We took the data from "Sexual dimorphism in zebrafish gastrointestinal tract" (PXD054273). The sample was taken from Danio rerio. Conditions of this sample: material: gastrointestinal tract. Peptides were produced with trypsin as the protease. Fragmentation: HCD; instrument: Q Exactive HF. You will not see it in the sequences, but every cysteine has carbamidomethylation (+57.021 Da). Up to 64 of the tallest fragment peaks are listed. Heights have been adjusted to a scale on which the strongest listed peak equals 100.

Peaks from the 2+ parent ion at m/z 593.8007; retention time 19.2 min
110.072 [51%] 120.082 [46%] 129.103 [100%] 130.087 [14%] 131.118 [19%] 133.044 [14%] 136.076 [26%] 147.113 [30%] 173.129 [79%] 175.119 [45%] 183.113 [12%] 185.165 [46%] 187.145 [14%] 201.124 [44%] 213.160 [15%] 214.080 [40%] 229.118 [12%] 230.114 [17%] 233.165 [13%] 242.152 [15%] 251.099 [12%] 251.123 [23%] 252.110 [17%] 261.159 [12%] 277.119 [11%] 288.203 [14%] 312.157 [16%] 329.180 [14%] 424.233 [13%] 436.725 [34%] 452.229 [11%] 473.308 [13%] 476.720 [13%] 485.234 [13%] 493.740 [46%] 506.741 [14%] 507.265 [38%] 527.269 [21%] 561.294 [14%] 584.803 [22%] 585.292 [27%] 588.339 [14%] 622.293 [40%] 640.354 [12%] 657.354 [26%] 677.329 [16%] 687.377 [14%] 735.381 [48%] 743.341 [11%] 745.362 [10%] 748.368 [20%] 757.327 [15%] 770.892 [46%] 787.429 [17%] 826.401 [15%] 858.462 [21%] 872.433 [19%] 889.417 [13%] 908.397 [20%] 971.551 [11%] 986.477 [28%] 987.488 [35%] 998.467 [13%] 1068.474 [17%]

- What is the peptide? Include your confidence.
  SINHLDGFQR (confident)

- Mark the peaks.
  a2+: 173.129
immonium H: 110.072
y6+: 735.381
y8++: 493.740
immonium F: 120.082
y1+: 175.119
b2+: 201.124
y5+: 622.293
y4+: 507.265
y7++: 436.725
y8+: 986.477
precursor-NH3++: 585.292
precursor-H2O++: 584.803
y7+: 872.433
int(NH): 252.110
b9++: 506.741
y8-NH3++: 485.234
b2-H2O+: 183.113
int(LD): 229.118
b4+: 452.229